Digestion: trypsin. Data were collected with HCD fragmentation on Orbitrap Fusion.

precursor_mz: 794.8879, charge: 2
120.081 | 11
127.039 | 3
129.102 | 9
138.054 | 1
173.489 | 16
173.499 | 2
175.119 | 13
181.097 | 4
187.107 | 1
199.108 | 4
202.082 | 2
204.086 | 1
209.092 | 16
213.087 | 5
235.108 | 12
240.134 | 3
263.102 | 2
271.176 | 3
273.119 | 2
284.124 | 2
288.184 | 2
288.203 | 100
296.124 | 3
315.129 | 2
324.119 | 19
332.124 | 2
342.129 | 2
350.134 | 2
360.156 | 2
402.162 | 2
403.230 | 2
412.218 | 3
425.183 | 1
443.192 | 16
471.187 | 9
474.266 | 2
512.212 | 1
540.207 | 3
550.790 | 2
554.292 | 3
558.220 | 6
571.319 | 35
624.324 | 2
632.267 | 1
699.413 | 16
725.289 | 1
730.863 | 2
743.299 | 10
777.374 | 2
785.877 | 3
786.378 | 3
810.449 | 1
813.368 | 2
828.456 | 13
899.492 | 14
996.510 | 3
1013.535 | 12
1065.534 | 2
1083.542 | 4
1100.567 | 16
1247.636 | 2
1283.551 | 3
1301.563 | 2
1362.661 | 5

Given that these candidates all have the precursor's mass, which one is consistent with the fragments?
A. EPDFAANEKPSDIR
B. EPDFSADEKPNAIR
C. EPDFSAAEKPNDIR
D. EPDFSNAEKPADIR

D fits best.

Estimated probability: 99%
Explained peaks:
120.081,imm(F)
175.119,y_1
199.108,a_2
202.082,int(SN)
209.092,b_2-H2O
213.087,int(PD)
235.108,int(FS)
263.102,int(DF)
271.176,y_2-NH3
273.119,int(SNA)
284.124,int(PAD)
288.203,y_2
315.129,int(NAE)
324.119,b_3-H2O
332.124,int(DFS-H2O)
342.129,b_3
350.134,int(DFS)
360.156,int(PDF)
402.162,int(SNAE)
403.230,y_3
412.218,int(KPAD)
471.187,b_4-H2O
474.266,y_4
550.790,y_10²⁺
554.292,y_5-NH3
558.220,b_5-H2O
571.319,y_5
624.324,y_11²⁺
632.267,int(PDFSNA)
699.413,y_6
743.299,b_7-H2O
785.877,prec-H2O²⁺
786.378,prec-H2O²⁺ M+1
810.449,y_7-H2O
828.456,y_7
899.492,y_8
996.510,y_9-NH3
1013.535,y_9
1083.542,y_10-NH3
1100.567,y_10
1247.636,y_11
1283.551,b_12-H2O
1301.563,b_12
1362.661,y_12